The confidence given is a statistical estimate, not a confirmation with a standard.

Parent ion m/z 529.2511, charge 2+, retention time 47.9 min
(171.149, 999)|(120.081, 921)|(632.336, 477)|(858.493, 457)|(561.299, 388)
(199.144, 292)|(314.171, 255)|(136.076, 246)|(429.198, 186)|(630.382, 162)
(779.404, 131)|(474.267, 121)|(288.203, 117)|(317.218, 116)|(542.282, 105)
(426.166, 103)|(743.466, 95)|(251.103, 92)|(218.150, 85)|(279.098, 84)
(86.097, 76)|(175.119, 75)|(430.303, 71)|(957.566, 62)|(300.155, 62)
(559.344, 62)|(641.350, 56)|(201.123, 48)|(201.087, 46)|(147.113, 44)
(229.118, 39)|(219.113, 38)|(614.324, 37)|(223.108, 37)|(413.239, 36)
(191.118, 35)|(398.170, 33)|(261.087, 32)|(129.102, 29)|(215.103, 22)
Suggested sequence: (fo)-SYFASGELR, probability 60%; S(fo)YFASGELR, probability 30%
The doubt is over which residue is modified.
Species: Synechocystis sp.
Observed mass: 1056.488 Da
Ions assigned (top candidate): 86.097 (immonium L/I); 120.081 (immonium F); 136.076 (immonium Y); 175.119 (y1); 191.118 (int(FA-CO)); 219.113 (int(FA)); 251.103 (a2); 261.087 (b2-H2O); 279.098 (b2); 288.203 (y2); 300.155 (int(GEL)); 398.170 (a3); 426.166 (b3); 474.267 (y4); 561.299 (y5); 614.324 (y6-H2O); 632.336 (y6); 779.404 (y7)

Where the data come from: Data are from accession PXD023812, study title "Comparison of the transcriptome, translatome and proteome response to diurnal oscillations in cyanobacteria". Sample species: Synechocystis sp. PCC 6803 substr. GT-I. Experimental condition: strain: PCC 6803 substrain GT-I; material: cells; medium: BG-11; setting: turbidostat photobioreactor, artificial day-night light regime, 7% CO2. Peptides were produced with trypsin as the protease. Fragment spectra were generated by HCD and measured on Q Exactive HF.